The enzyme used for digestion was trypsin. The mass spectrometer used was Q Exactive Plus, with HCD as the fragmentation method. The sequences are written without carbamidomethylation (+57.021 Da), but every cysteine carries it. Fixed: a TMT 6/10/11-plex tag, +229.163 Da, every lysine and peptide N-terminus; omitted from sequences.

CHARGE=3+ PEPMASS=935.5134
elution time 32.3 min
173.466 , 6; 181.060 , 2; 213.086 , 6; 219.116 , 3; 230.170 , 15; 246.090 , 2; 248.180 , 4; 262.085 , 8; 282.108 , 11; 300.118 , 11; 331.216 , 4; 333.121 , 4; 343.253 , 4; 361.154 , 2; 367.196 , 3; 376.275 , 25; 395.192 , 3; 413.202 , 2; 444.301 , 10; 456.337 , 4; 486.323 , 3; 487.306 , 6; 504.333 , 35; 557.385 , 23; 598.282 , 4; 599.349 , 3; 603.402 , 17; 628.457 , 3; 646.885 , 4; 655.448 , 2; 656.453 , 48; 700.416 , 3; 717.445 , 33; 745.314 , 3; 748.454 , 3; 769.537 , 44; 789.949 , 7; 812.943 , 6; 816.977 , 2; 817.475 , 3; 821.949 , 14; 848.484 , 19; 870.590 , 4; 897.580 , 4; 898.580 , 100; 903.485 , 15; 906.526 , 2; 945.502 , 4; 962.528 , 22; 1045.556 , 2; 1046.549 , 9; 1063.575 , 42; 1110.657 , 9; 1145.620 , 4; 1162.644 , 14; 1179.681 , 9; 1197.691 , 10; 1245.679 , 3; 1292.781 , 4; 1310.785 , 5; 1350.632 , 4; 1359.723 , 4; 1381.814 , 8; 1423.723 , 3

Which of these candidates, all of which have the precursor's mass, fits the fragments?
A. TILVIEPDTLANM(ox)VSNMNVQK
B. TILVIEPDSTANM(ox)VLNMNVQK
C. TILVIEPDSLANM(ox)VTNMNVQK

C (TILVIEPDSLANM(ox)VTNMNVQK).

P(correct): 0.99
Fragment matches:
int PD: 213.086
cleaved tag: 230.170
int NM: 246.090
int NM(ox): 262.085
int PDS-H2O: 282.108
int PDS: 300.118
b1+: 331.216
int ANM(ox): 333.121
int NM(ox)V: 361.154
y1+: 376.275
int PDSL: 413.202
b2+: 444.301
y2-H2O+: 486.323
y2-NH3+: 487.306
y2+: 504.333
b3+: 557.385
int PDSLAN: 598.282
y3+: 603.402
a4+: 628.457
b4+: 656.453
y4-NH3+: 700.416
y4+: 717.445
b5+: 769.537
y5+: 848.484
a6+: 870.590
b6+: 898.580
y6-NH3+: 945.502
y6+: 962.528
y7-H2O+: 1045.556
y7-NH3+: 1046.549
y7+: 1063.575
b8+: 1110.657
y8-NH3+: 1145.620
y8+: 1162.644
b9-H2O+: 1179.681
b9+: 1197.691
y9-CH4SO+: 1245.679
b10+: 1310.785
y10-CH4SO+: 1359.723
b11+: 1381.814
y10+: 1423.723